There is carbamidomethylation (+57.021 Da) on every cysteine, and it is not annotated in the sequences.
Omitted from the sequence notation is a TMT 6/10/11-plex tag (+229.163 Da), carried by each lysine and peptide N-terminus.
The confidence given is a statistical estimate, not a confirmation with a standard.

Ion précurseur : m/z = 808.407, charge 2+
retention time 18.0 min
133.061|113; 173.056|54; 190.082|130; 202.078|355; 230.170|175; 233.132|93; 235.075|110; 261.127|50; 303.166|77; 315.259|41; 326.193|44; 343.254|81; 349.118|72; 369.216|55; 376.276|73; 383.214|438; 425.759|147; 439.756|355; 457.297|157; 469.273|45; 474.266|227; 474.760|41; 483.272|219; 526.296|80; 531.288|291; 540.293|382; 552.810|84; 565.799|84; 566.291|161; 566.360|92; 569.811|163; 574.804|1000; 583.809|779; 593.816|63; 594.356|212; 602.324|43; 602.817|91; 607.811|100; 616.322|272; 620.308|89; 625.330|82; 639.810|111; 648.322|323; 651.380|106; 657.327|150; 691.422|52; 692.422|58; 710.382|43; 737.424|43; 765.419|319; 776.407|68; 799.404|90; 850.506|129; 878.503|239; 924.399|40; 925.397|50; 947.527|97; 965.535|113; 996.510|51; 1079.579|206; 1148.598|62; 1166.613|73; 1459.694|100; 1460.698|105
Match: INHGNLSNSM[Oxidation]IGN
Estimated confidence: 99%
Other candidates: none
Molecular formula: C63[13C]4H111N20[15N]O23S | Matched intensity: 69% | Precursor neutral mass: 1614.799 Da | Peptide ends: one end was not made by the enzyme
Peak labels: 133.061 -> y1, 190.082 -> y2, 303.166 -> y3, 343.254 -> b1, 457.297 -> b2, 594.356 -> b3, 651.380 -> b4, 765.419 -> b5, 878.503 -> b6, 439.756 -> b6^2+, 965.535 -> b7, 483.272 -> b7^2+, 1079.579 -> b8, 540.293 -> b8^2+, 1166.613 -> b9, 583.809 -> b9^2+, 657.327 -> b10^2+, 173.056 -> y2-17, 947.527 -> b7-18, 474.266 -> b7-18^2+, 474.760 -> b7-17^2+, 531.288 -> b8-18^2+, 1148.598 -> b9-18, 574.804 -> b9-18^2+, 648.322 -> b10-18^2+, 315.259 -> a1, 566.360 -> a3, 737.424 -> a5, 850.506 -> a6, 776.407 -> parent-64^2+, 799.404 -> parent-18^2+, 233.132 -> M[Oxidation]I-28 internal, 235.075 -> SM[Oxidation] internal, 261.127 -> M[Oxidation]I internal, 349.118 -> NSM[Oxidation] internal, 230.170 -> whole tag

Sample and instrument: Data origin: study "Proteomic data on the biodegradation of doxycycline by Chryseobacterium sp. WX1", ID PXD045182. Species sampled: Chryseobacterium sp. P567. Experimental condition: strain: WX1; material: cells; time: 24 h; medium: doxycycline degradation medium. Peptides were produced with trypsin as the protease. Spectra from Orbitrap Exploris 480, fragmentation method HCD.